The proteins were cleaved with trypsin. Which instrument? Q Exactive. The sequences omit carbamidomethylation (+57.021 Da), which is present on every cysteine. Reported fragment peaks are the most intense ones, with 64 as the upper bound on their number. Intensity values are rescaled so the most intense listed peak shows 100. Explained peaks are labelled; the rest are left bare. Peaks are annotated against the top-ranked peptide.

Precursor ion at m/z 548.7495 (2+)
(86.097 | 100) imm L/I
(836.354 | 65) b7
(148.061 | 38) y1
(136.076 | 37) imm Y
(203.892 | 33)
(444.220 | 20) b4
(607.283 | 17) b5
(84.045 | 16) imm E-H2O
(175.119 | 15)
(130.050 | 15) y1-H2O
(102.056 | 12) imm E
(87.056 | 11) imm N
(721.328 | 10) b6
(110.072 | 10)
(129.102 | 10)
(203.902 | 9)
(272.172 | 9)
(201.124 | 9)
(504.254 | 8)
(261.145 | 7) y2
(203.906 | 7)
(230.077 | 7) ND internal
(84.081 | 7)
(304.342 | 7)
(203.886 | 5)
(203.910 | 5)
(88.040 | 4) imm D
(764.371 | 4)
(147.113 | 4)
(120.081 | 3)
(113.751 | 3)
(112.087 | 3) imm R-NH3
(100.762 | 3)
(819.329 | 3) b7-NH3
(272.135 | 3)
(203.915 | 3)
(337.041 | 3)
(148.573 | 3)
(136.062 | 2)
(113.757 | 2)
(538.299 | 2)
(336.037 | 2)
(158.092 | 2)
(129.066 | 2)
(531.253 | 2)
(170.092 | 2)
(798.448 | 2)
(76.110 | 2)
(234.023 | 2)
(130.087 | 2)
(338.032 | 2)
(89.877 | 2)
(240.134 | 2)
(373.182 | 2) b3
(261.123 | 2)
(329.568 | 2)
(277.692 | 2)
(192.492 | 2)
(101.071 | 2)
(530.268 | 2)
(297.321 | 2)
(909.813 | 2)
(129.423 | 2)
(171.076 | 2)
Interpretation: RESAYNDLE (confident)
Mods: none; Calculated mass: 1095.4833 Da; Error: +1.1 ppm; Intensity explained: 63%; Bond coverage: 6 of 8; Precursor neutral mass: 1095.484 Da; Termini: one end was not made by the enzyme; Stretches of unproven order: R1-S3